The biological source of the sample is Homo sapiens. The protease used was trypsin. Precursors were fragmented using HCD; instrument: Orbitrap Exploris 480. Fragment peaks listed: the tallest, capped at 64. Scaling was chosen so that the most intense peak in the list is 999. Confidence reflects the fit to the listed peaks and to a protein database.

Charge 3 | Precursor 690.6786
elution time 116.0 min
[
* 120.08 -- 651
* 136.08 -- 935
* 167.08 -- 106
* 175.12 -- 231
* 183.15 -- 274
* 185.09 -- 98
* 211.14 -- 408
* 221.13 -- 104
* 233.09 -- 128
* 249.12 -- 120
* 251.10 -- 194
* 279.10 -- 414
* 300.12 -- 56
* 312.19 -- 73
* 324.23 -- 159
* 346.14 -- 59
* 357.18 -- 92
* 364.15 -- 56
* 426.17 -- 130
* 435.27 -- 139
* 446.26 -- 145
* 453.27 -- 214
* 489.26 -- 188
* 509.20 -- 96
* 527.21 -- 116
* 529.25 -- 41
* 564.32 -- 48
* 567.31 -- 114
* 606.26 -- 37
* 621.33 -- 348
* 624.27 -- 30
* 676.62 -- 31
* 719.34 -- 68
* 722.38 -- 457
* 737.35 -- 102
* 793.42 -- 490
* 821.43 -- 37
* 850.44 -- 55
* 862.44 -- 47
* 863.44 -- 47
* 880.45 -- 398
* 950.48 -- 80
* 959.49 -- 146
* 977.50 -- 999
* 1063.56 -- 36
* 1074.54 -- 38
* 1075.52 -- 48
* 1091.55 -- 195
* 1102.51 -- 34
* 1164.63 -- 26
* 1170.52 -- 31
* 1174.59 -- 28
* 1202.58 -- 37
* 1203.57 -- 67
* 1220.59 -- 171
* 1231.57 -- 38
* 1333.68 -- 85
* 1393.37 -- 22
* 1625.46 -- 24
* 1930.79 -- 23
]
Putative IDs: {"YDFTPLIENPSATGEFLR": 0.99}
Modified residues: none | Error: +1.6 ppm | Cleavages seen: 15 of 17 | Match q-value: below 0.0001 | Source protein: NFX1-type zinc finger-containing protein 1 (ZNFX1, Q9P2E3) | Residues: 555-572 | Observed mass: 2069.014 Da | Order not shown by the fragments: Y1-D2, F16-L17
Identified fragments:
[
* 120.08 -- 651 [imm(F)]
* 136.08 -- 935 [imm(Y)]
* 167.08 -- 106 [int(PS-H2O)]
* 175.12 -- 231 [y1+]
* 183.15 -- 274 [int(PL-CO)]
* 185.09 -- 98 [int(PS)]
* 211.14 -- 408 [int(PL)]
* 221.13 -- 104 [int(FT-CO)]
* 233.09 -- 128 [n/a]
* 249.12 -- 120 [int(FT)]
* 251.10 -- 194 [a2+]
* 279.10 -- 414 [b2+]
* 300.12 -- 56 [n/a]
* 312.19 -- 73 [int(TPL)]
* 324.23 -- 159 [int(PLI)]
* 346.14 -- 59 [int(DFT-H2O)]
* 357.18 -- 92 [int(IEN)]
* 364.15 -- 56 [int(DFT)]
* 426.17 -- 130 [b3+]
* 435.27 -- 139 [y3+]
* 446.26 -- 145 [n/a]
* 453.27 -- 214 [int(PLIE)]
* 489.26 -- 188 [y9++]
* 509.20 -- 96 [b4-H2O+]
* 527.21 -- 116 [b4+]
* 529.25 -- 41 [n/a]
* 564.32 -- 48 [y4+]
* 567.31 -- 114 [int(PLIEN)]
* 606.26 -- 37 [b5-H2O+]
* 621.33 -- 348 [y5+]
* 624.27 -- 30 [b5+]
* 676.62 -- 31 [n/a]
* 719.34 -- 68 [b6-H2O+]
* 722.38 -- 457 [y6+]
* 737.35 -- 102 [b6+]
* 793.42 -- 490 [y7+]
* 821.43 -- 37 [n/a]
* 850.44 -- 55 [b7+]
* 862.44 -- 47 [y8-H2O+]
* 863.44 -- 47 [y8-H2O+ 13C]
* 880.45 -- 398 [y8+]
* 950.48 -- 80 [n/a]
* 959.49 -- 146 [y9-H2O+]
* 977.50 -- 999 [y9+]
* 1063.56 -- 36 [n/a]
* 1074.54 -- 38 [n/a]
* 1075.52 -- 48 [n/a]
* 1091.55 -- 195 [y10+]
* 1102.51 -- 34 [n/a]
* 1164.63 -- 26 [n/a]
* 1170.52 -- 31 [n/a]
* 1174.59 -- 28 [n/a]
* 1202.58 -- 37 [y11-H2O+]
* 1203.57 -- 67 [y11-NH3+]
* 1220.59 -- 171 [y11+]
* 1231.57 -- 38 [n/a]
* 1333.68 -- 85 [y12+]
* 1393.37 -- 22 [n/a]
* 1625.46 -- 24 [n/a]
* 1930.79 -- 23 [n/a]
]